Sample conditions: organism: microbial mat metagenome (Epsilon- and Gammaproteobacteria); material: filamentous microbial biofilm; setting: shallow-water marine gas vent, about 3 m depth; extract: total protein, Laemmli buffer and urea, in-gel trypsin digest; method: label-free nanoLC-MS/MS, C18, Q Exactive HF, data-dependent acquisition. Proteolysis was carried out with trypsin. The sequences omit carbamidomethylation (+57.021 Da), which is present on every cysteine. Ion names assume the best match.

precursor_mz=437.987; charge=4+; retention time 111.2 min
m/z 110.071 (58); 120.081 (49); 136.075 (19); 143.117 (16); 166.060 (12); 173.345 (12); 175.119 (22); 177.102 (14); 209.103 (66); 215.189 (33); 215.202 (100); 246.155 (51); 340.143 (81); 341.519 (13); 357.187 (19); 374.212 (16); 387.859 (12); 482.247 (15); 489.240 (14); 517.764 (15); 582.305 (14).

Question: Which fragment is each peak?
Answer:
y1	175.119
y2	246.155
y3	374.212
y4	489.240
b2	209.103
b3	340.143
b8++	482.247
b9++	517.764
y3-NH3	357.187
PYHAL internal	582.305
immonium H	110.071
immonium Y	136.075

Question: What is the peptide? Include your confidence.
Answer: AHMLLPYHALIDQAR
Conf.: firm

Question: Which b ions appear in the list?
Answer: b2, b3, b8 and b9.

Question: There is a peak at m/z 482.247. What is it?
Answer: At m/z 482.247: b8++, corresponding to the first 8 residues (AHMLLPYH), charge 2+.